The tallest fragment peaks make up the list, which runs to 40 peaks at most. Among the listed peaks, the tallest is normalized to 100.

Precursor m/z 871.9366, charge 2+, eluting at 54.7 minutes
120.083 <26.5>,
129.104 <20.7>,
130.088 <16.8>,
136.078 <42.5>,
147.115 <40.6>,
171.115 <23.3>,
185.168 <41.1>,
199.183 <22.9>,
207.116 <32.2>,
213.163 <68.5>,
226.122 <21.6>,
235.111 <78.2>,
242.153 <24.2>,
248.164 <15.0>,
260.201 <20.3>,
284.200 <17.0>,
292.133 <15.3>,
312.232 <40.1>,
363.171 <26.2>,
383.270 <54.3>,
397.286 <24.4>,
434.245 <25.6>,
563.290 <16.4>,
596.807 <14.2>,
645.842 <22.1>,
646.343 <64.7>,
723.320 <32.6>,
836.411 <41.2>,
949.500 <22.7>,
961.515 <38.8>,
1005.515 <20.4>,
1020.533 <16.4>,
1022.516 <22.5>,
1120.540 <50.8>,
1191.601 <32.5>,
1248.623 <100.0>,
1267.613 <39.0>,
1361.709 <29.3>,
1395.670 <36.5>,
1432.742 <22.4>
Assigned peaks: {"147.115": "y(1)", "248.164": "y(2)", "434.245": "y(3)", "563.290": "y(4)", "1005.515": "y(8)", "1120.540": "y(9)", "1267.613": "y(10)", "1395.670": "y(12)", "235.111": "b(2)", "129.104": "y(1)-H2O", "130.088": "y(1)-NH3", "207.116": "a(2)", "242.153": "internal AIG", "120.083": "Imm-F", "136.078": "Imm-Y"}
Proposed peptide: YAIGAFN(deam)TNNLEWTK
Confidence in the match: fairly high, 95%
Chemical formula: C80H115N19O25 | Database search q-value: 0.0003 | Protein match: Class II fructose-bisphosphate aldolase (RAK27_14945, A0AAW9KCY8) | Measured neutral mass: 1741.859 Da | Order not fixed by the main ion series: Y1-A2, G4-A5, T8-L11

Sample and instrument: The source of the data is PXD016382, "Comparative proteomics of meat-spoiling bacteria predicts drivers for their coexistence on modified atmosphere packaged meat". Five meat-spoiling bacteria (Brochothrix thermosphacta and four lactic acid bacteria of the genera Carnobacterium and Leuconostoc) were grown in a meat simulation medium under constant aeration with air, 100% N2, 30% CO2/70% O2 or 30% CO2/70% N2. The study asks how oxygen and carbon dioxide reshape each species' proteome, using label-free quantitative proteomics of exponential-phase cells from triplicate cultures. For digestion, trypsin was used. Tandem mass spectra were obtained on Q Exactive HF-X by means of HCD fragmentation.